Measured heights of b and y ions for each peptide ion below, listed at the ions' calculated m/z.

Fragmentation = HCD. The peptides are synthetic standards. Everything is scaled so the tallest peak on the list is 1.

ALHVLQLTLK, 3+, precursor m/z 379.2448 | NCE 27
[147.113, 0.68] = y_1+
[185.128, 0.49] = b_2+
[260.197, 0.56] = y_2+
[322.187, 0.97] = b_3+
[361.245, 1.00] = y_3+
[421.256, 0.88] = b_4+
[474.329, 0.99] = y_4+
[534.340, 0.75] = b_5+
[662.398, 0.44] = b_6+

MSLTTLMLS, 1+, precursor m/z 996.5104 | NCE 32
[219.080, 0.40] = b_2+
[332.164, 1.00] = b_3+
[433.212, 0.36] = b_4+
[534.259, 0.48] = b_5+
[647.343, 0.96] = b_6+
[778.384, 0.46] = b_7+

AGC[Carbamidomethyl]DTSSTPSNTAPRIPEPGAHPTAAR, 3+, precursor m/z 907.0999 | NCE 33
[129.066, 0.04] = b_2+
[175.119, 0.06] = y_1+
[289.096, 0.11] = b_3+
[326.680, 0.01] = y_6++
[404.123, 0.08] = b_4+
[439.236, 0.07] = y_9++
[505.171, 0.05] = b_5+
[515.294, 0.09] = y_5+
[592.203, 0.03] = b_6+
[652.353, 0.03] = y_6+
[735.402, 0.15] = y_14++
[770.921, 0.08] = y_15++
[821.445, 0.06] = y_16++
[877.464, 0.18] = y_9+
[878.466, 0.09] = y_17++
[921.982, 0.05] = y_18++
[970.508, 1.00] = y_19++
[1021.032, 0.23] = y_20++
[1064.548, 0.35] = y_21++
[1103.559, 0.08] = y_11+
[1108.064, 0.36] = y_22++
[1158.588, 0.18] = y_23++
[1216.102, 0.14] = y_24++

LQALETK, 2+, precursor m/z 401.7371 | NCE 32
[147.113, 0.21] = y_1+
[242.150, 0.32] = b_2+
[245.647, 0.02] = y_4++
[248.160, 1.00] = y_2+
[313.187, 0.15] = b_3+
[345.195, 0.01] = y_6++
[377.203, 0.25] = y_3+
[426.271, 0.01] = b_4+
[490.287, 0.24] = y_4+
[561.324, 0.93] = y_5+
[689.383, 0.23] = y_6+

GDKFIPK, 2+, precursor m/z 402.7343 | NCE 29
[147.113, 0.29] = y_1+
[173.056, 0.04] = b_2+
[244.166, 1.00] = y_2+
[301.151, 0.11] = b_3+
[316.710, 0.08] = y_5++
[357.250, 0.09] = y_3+
[374.224, 0.04] = y_6++
[448.219, 0.35] = b_4+
[504.318, 0.10] = y_4+
[561.303, 0.37] = b_5+
[632.413, 0.05] = y_5+

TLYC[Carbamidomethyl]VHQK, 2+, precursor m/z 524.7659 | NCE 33
[147.113, 0.06] = y_1+
[215.139, 0.30] = b_2+
[275.171, 0.11] = y_2+
[336.168, 0.03] = y_5++
[378.202, 0.03] = b_3+
[412.230, 0.32] = y_3+
[417.700, 0.25] = y_6++
[474.242, 0.06] = y_7++
[511.299, 0.18] = y_4+
[538.233, 0.01] = b_4+
[637.301, 0.01] = b_5+
[671.329, 0.40] = y_5+
[774.360, 0.01] = b_6+
[834.393, 1.00] = y_6+
[902.419, 0.01] = b_7+
[947.477, 0.05] = y_7+

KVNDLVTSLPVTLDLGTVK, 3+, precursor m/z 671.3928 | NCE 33
[147.113, 0.08] = y_1+
[228.171, 0.04] = b_2+
[246.181, 0.03] = y_2+
[335.200, 0.02] = b_6++
[342.214, 0.02] = b_3+
[347.229, 0.05] = y_3+
[385.724, 0.02] = b_7++
[404.250, 0.12] = y_4+
[429.240, 0.05] = b_8++
[457.241, 0.05] = b_4+
[517.334, 0.23] = y_5+
[521.811, 0.52] = y_10++
[534.308, 0.02] = b_10++
[570.325, 0.16] = b_5+
[632.361, 0.29] = y_6+
[669.393, 0.15] = b_6+
[672.393, 0.13] = y_13++
[745.445, 0.24] = y_7+
[770.441, 0.07] = b_7+
[846.493, 0.87] = y_8+
[857.473, 0.25] = b_8+
[942.538, 0.04] = y_18++
[945.562, 0.23] = y_9+
[970.557, 0.22] = b_9+
[1042.614, 1.00] = y_10+
[1242.730, 0.02] = y_12+

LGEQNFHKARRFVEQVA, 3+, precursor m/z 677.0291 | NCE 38
[171.113, 0.23] = b_2+
[189.123, 0.07] = y_2+
[300.155, 0.08] = b_3+
[317.182, 0.04] = y_3+
[538.304, 0.04] = y_9++
[602.352, 0.05] = y_10++
[669.363, 0.02] = b_11++
[670.881, 0.18] = y_11++
[744.415, 0.16] = y_12++
[801.437, 0.33] = y_13++
[848.462, 0.20] = y_7+
[856.953, 0.36] = b_14++
[865.466, 0.48] = y_14++
[920.982, 0.16] = b_15++
[929.987, 0.25] = y_15++
[958.498, 1.00] = y_16++

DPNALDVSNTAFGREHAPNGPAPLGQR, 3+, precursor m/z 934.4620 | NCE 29
[175.119, 0.11] = y_1+
[213.087, 0.12] = b_2+
[327.130, 0.34] = b_3+
[398.167, 0.59] = b_4+
[503.775, 0.05] = y_10++
[511.251, 0.29] = b_5+
[570.336, 0.05] = y_5+
[626.278, 0.18] = b_6+
[725.346, 0.15] = b_7+
[778.906, 0.16] = y_15++
[795.447, 0.09] = y_8+
[852.440, 0.09] = y_16++
[862.903, 0.07] = b_16++
[887.958, 0.16] = y_17++
[898.422, 0.18] = b_17++
[938.482, 0.19] = y_18++
[995.504, 0.18] = y_19++
[1006.543, 0.54] = y_10+
[1039.020, 0.79] = y_20++
[1077.580, 0.06] = y_11+
[1088.554, 0.45] = y_21++
[1146.067, 1.00] = y_22++
[1202.609, 0.59] = y_23++
[1238.128, 0.23] = y_24++
[1295.149, 0.15] = y_25++